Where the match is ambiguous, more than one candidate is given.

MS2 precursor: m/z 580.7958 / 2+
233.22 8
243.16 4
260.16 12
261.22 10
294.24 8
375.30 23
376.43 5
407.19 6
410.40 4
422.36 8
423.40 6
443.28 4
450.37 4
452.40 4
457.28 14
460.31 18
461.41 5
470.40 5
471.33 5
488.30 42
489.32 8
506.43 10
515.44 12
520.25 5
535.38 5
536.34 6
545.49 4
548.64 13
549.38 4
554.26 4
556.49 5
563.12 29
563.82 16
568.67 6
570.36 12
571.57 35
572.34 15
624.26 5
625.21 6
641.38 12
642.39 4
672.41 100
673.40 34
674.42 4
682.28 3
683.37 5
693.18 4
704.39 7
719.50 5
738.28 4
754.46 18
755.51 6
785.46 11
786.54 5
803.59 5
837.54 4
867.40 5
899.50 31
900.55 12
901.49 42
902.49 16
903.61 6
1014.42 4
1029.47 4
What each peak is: 901.49 is y7+; 571.57 is precursor-H2O++; 754.46 is y6+; 902.49 is y7+ iso1; 457.28 is y3+; 515.44 is y8++; 260.16 is b2+; 570.36 is y4+; 641.38 is y5+; 294.24 is y2+; 704.39 is b6+; 755.51 is y6+ iso1; 407.19 is b3+; 867.40 is b7+; 520.25 is b4+; 1014.42 is b8+; 642.39 is y5+ iso1; 1029.47 is y8+; 243.16 is b2-NH3+
Best hit: MQM[Oxidation]LALYFK 0.99
Chemical formula: C54H85N11O13S2 | Calculated mass: 1159.5770 Da | Precursor mass error: +0.1 ppm | Bonds covered: 8 of 8 | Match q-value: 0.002 | Order not shown by the fragments: none

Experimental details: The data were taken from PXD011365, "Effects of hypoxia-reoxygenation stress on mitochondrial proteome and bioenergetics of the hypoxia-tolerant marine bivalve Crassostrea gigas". The sample was prepared from Magallana gigas. Sample details: material: gill mitochondria; extract: phosphoprotein-enriched mitochondrial proteins. The proteins were cleaved with trypsin. Expect fragment mass errors of up to 0.5 m/z.